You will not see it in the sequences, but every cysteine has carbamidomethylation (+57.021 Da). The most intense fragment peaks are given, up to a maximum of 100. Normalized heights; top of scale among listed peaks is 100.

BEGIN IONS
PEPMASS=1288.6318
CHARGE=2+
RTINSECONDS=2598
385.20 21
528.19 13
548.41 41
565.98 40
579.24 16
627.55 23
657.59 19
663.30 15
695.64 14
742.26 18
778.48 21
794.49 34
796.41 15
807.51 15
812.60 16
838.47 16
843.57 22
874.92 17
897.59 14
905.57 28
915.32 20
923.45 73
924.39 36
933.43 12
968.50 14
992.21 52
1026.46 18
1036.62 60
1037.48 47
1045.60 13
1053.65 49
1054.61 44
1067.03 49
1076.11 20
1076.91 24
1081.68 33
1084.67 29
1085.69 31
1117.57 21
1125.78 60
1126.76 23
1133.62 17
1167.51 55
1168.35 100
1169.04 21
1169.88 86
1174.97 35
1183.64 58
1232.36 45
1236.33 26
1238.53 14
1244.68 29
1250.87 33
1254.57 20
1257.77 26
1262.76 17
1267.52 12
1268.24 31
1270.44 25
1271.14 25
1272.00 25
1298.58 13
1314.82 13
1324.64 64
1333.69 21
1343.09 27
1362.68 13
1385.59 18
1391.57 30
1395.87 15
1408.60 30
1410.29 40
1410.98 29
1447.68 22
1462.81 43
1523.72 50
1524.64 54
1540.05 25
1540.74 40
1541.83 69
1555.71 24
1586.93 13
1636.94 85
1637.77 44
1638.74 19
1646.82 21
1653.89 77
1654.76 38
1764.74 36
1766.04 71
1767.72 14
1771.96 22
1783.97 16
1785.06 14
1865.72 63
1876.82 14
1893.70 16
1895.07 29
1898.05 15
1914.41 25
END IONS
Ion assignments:
548.41: y(5)
663.30: y(6)
923.45: y(8)
1036.62: y(9)
1167.51: y(10)
1408.60: y(12)
1523.72: y(13)
1636.94: y(14)
1764.74: y(15)
1893.70: y(16)
1076.11: y(18)^2+
1125.78: y(19)^2+
1232.36: y(21)^2+
812.60: b(7)
1053.65: b(9)
1540.74: b(13)
1653.89: b(14)
794.49: y(7) or b(7)-H2O
924.39: y(8) isotope
1037.48: y(9) isotope
1524.64: y(13) isotope
1637.77: y(14) isotope
1654.76: b(14) isotope
Match: LNVVEQEKIDQLMIEMDGTENK
Posterior probability: 99%
Monoisotopic mass: 2575.2510 Da | Precursor mass error: -0.7 ppm | Stretches of unproven order: N2-V3, E5-Q6, Q11-L12, E15-M16, G18-K22

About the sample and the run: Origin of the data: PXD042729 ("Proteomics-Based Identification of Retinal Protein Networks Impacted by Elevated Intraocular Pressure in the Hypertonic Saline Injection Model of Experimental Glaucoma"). In terms of species, the sample is from Rattus norvegicus. Conditions of this sample: strain: Brown Norway; material: retina. The proteins were cleaved with trypsin. The instrument in this experiment was LTQ Orbitrap Velos. Expect fragment mass errors of up to 0.5 m/z.